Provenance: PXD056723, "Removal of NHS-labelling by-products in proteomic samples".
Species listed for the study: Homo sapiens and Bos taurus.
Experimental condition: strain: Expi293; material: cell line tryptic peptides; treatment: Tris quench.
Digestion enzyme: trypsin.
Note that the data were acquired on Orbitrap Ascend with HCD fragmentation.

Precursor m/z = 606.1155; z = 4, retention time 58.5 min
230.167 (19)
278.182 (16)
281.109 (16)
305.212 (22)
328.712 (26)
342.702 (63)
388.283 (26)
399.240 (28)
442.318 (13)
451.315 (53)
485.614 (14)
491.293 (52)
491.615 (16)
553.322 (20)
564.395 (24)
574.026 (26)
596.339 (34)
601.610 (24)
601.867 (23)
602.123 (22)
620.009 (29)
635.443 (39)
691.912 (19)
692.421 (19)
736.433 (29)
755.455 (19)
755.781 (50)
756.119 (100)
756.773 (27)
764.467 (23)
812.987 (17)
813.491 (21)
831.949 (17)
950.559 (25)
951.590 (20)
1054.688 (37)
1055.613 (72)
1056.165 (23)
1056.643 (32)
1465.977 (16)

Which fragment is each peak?
451.315 (y1), 564.395 (y2), 635.443 (y3), 764.467 (y4), 950.559 (y5), 812.987 (y8++), 278.182 (b2++), 342.702 (b3++), 399.240 (b4++), 736.433 (b7++), 491.293 (b7+++), 553.322 (b8+++), 596.339 (b9+++), 620.009 (b10+++), 601.610 (prec-H2O++++), 601.867 (prec-NH3++++), 305.212 (tag ion), 602.123 (prec-NH3++++ isotope), 813.491 (y8++ isotope)

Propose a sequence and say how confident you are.
(tmtpro)-LHELNQK(tmtpro)WEALK(tmtpro)
Chance of being right: 90%

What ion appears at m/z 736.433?
mz=736.433; ion=b7++; description=the first 7 residues (LHELNQK), charge 2+

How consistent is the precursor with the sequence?
Expected m/z 606.1163; deviation -1.3 ppm.

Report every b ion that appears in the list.
b2, b3, b4, b7, b8, b9 and b10.

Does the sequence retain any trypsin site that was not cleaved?
No cut occurred after K7, so the count is 1.